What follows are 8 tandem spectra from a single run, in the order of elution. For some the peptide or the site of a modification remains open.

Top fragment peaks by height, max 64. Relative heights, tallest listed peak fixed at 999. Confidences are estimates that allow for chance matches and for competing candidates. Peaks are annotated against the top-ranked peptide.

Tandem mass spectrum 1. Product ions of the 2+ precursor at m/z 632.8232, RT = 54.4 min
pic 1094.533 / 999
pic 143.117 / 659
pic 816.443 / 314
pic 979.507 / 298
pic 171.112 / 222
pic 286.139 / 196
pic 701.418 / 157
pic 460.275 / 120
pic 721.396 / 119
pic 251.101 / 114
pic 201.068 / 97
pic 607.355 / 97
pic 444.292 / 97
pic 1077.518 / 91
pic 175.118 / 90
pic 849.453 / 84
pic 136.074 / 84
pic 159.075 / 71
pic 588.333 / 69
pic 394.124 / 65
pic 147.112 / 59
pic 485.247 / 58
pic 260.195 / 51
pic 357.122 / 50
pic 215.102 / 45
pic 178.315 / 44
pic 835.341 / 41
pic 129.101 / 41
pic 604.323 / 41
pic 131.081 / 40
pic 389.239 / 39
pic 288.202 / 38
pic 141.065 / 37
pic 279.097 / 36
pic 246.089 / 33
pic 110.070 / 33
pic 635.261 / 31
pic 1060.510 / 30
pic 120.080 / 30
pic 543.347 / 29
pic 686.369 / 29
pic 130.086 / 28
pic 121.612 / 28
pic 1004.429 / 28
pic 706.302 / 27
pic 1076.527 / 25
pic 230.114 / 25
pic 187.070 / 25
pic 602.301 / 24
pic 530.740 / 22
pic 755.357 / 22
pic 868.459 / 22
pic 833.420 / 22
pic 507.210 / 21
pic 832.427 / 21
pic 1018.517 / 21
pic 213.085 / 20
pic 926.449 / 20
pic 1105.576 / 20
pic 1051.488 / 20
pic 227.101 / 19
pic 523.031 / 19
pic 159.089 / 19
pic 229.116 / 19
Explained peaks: y1 147.112; y2 260.195; y3 389.239; y4 460.275; y5 588.333; y6 701.418; y7 816.443; y8 979.507; y9 1094.533; b2 171.112; b3 286.139; y1-H2O 129.101; y1-NH3 130.086; y9-H2O 1076.527; a2 143.117; int VD 215.102; int DL 229.116; int DY-CO 251.101; int DY 279.097; int DYD 394.124; int DYDL 507.210; immonium Y 136.074
Interpretation: AVDYDLQAQ(deam)LK
Assignment confidence: 0.99
Formula: C56H89N13O20; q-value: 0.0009

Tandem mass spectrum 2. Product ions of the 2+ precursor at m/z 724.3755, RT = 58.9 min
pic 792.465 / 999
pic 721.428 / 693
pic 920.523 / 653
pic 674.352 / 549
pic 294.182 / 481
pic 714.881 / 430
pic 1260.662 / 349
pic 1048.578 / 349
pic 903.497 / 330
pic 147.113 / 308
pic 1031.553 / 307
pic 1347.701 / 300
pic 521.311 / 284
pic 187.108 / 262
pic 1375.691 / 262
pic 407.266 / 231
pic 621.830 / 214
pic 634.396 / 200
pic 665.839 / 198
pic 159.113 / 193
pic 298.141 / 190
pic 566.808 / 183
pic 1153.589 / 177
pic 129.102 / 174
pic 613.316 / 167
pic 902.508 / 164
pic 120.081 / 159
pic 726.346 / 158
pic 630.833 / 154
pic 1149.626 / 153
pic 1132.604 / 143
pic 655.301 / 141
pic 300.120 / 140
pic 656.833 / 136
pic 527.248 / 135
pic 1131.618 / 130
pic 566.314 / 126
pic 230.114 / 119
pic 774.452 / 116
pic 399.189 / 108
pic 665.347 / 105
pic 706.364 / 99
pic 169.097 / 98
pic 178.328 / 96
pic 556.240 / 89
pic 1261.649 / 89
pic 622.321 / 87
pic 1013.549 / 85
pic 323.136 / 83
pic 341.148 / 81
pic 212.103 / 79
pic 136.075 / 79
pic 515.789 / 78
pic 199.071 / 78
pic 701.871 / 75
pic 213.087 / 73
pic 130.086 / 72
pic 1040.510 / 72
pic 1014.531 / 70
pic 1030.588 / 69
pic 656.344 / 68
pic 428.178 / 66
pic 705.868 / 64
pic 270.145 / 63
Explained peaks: no assignments
Interpretation: no peptide assigned

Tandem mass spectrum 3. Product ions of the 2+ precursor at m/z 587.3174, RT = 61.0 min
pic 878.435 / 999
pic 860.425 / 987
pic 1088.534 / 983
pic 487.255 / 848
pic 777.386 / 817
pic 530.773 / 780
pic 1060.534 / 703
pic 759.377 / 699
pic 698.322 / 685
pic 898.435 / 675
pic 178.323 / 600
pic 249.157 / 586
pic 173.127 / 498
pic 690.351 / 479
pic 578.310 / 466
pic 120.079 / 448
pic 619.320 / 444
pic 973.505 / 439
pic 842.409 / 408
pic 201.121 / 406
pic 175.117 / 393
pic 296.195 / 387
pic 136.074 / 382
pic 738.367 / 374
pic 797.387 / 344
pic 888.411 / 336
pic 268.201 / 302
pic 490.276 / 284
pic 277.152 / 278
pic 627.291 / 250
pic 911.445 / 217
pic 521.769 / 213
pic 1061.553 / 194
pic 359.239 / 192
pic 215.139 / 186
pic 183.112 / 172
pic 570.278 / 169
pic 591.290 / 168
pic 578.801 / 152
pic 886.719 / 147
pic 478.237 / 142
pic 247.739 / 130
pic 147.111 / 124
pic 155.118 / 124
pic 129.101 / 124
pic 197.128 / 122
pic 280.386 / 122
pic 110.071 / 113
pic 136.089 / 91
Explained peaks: y1 175.117; y3 359.239; y4 490.276; y5 619.320; y6 690.351; y7 777.386; y8 860.425; y9 973.505; y9^2 487.255; y10 1060.534; y10^2 530.773; b2 201.121; y7-H2O 759.377; y8-H2O 842.409; y10-H2O^2 521.769; b2-H2O 183.112; b3-H2O 296.195; b8-H2O 797.387; a2 173.127; prec-H2O^2 578.310; prec-NH3^2 578.801; int IT(-h2o) 197.128
Interpretation: LSIT(-h2o)SAEMLAR
Assignment confidence: 0.55
Alternative assignments: LSITS(-h2o)AEMLAR - 0.30

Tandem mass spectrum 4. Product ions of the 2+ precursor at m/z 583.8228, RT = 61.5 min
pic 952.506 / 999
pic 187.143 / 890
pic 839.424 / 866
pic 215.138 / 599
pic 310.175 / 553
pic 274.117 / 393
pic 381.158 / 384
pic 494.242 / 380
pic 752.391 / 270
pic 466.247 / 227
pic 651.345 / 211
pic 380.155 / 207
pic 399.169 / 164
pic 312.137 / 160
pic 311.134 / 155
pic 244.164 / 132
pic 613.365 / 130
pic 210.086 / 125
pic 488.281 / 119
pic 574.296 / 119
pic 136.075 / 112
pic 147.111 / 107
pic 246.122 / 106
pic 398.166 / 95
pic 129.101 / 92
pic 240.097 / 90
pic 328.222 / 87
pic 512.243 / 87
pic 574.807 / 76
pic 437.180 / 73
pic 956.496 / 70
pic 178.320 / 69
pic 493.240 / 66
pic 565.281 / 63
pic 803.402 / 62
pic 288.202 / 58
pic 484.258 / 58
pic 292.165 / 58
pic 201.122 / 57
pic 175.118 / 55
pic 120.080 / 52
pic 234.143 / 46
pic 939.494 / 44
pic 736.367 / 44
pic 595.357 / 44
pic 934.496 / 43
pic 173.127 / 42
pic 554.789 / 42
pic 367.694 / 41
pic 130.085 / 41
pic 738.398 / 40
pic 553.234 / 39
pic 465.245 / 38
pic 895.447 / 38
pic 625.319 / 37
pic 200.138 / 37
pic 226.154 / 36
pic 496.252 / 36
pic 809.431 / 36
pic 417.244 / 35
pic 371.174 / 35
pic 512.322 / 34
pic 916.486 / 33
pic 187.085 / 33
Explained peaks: y1 175.118; y2 288.202; y3 417.244; y4 488.281; y5 651.345; y6 752.391; y7 839.424; y8 952.506; b2 215.138; b3 328.222; y6-H2O^2 367.694; y8-H2O 934.496; a2 187.143; int LS-CO 173.127; int LS 201.122; immonium Y 136.075
Interpretation: TLLSTYAELR
Assignment confidence: 0.99
Formula: C52H87N13O17; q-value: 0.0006; Termini: one end was not made by the enzyme

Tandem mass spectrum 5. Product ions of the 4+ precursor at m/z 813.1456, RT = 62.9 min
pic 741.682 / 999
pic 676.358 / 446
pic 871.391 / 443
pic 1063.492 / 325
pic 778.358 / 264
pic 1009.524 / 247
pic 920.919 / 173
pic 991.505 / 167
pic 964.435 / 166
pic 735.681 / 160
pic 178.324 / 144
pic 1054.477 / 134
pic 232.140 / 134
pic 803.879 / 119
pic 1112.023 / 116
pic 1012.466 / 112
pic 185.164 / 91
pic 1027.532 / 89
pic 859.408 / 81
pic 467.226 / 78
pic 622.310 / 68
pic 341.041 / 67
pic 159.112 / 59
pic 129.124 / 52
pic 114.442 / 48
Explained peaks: y2 232.140; y8^2 467.226; y14^2 778.358; y16^2 871.391; y17^2 920.919; y18^2 964.435; y20^2 1063.492; y21^2 1112.023; y21^3 741.682; b10 1027.532; y20-H2O^2 1054.477; b10-H2O 1009.524; a2 159.112
Interpretation: SVTSLHTVTTPPTSVDAGSSYIDFDRPAN(deam)GR
Assignment confidence: 0.85
Formula: C139H217N39O51; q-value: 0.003

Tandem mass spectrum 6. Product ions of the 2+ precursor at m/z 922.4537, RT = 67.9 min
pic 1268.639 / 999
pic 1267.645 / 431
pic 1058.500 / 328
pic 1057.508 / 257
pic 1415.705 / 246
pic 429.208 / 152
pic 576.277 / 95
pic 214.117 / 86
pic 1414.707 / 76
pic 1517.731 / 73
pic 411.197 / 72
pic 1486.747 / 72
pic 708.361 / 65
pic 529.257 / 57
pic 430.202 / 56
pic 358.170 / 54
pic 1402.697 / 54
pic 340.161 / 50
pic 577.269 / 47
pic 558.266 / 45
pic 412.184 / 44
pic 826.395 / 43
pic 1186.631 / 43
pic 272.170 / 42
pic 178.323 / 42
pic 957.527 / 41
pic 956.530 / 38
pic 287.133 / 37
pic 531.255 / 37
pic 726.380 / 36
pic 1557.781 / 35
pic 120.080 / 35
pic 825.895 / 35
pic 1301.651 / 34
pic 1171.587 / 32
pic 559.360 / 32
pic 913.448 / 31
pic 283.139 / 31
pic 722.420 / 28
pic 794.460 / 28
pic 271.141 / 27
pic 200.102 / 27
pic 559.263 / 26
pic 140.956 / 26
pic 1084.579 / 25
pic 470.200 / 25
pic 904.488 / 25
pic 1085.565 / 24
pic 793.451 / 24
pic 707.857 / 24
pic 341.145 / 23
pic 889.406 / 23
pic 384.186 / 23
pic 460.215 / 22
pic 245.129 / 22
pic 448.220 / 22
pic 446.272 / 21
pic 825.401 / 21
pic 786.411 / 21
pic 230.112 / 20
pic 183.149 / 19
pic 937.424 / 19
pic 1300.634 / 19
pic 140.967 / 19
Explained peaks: y2 272.170; y10 1058.500; y11 1171.587; y12 1268.639; y13 1415.705; y13^2 708.361; y14 1486.747; y15 1557.781; b3 287.133; b4 358.170; b5 429.208; b6 576.277; b8 786.411; y3-NH3 384.186; b4-H2O 340.161; b4-NH3 341.145; b5-H2O 411.197; b5-NH3 412.184; b6-H2O 558.266; prec-H2O^2 913.448; int AQ 200.102; int FP 245.129; int AQA 271.141; immonium F 120.080
Interpretation: SAQAAFPIPAGMTAEQ(deam)PR
Assignment confidence: 0.85
Formula: C80H126N22O26S; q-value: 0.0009

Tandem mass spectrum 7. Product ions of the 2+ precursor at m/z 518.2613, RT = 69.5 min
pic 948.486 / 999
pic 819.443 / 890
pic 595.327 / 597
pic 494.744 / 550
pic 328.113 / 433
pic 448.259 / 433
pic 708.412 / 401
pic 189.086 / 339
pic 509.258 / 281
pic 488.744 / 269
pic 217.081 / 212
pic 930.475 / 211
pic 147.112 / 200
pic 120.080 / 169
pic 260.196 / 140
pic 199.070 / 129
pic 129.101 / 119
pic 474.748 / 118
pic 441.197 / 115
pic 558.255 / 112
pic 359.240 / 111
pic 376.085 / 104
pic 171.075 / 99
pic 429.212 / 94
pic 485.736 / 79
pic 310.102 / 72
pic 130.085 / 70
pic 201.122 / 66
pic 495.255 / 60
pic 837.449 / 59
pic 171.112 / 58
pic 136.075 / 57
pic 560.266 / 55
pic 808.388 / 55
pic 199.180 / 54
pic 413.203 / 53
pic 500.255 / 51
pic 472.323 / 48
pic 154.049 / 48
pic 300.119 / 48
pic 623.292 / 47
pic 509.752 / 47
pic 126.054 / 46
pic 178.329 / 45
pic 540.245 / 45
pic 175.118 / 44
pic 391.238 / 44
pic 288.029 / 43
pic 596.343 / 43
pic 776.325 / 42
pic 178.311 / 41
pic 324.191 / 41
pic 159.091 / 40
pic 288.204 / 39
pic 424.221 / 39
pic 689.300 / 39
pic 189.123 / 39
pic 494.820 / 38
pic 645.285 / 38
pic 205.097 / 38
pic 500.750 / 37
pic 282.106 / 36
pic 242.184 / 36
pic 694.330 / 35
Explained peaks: y1 147.112; y2 260.196; y3 391.238; y4 448.259; y5 595.327; y6 708.412; y7 819.443; y8 948.486; y8^2 474.748; b2 217.081; b3 328.113; b4 441.197; b6 645.285; b7 776.325; y1-H2O 129.101; y1-NH3 130.085; y2-H2O 242.184; y8-H2O 930.475; b2-H2O 199.070; b3-H2O 310.102; a2 189.086; a3 300.119; a4 413.203; prec-H2O^2 509.258; prec-NH3^2 509.752; int FG 205.097; int E(-h2o)LFG 429.212; immonium F 120.080
Interpretation: SEE(-h2o)LFGMLK
Assignment confidence: 0.85
Alternative assignments: SE(-h2o)ELFGMLK - 0.05
Formula: C47H74N10O14S; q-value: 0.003

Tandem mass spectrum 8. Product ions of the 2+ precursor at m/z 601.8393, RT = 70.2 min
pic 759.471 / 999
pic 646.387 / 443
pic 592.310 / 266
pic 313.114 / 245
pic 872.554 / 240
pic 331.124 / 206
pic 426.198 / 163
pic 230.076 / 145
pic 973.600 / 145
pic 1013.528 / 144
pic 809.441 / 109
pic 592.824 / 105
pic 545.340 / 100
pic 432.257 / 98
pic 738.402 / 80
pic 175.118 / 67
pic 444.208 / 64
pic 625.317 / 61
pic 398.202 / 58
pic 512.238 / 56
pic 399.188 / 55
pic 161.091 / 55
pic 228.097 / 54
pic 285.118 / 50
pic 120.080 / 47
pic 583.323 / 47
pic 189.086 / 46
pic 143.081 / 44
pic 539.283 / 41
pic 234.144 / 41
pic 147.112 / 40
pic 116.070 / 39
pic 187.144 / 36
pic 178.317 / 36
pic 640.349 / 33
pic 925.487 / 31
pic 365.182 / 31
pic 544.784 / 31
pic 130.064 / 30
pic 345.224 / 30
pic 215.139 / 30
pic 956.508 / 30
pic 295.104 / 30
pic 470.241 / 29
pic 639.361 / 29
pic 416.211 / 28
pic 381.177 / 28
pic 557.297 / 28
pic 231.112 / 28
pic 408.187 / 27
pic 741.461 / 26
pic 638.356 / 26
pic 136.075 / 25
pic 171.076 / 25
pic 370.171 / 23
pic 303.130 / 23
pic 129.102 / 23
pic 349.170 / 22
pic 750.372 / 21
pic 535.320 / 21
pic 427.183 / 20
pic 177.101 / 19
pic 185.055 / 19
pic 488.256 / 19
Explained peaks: y1 175.118; y3 345.224; y4 432.257; y5 545.340; y6 646.387; y7 759.471; y8 872.554; y9 973.600; b2 230.076; b3 331.124; b4 444.208; b5 557.297; y7-H2O 741.461; y10-H2O^2 535.320; b3-H2O 313.114; b4-H2O 426.198; b4-NH3 427.183; b5-H2O 539.283; a3 303.130; a4 416.211; int TI-CO 187.144; int TI 215.139
Interpretation: N(deam)NTILTLSAVR
Assignment confidence: 0.55
Alternative assignments: NN(deam)TILTLSAVR - 0.40

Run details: Species listed for the study: Yarrowia lipolytica and Rhodotorula toruloides. Experimental condition: strain: IFO0880; material: cells; method: label-free data-dependent acquisition, Orbitrap Fusion Lumos. Protein cleavage by trypsin. The fragmentation method was HCD.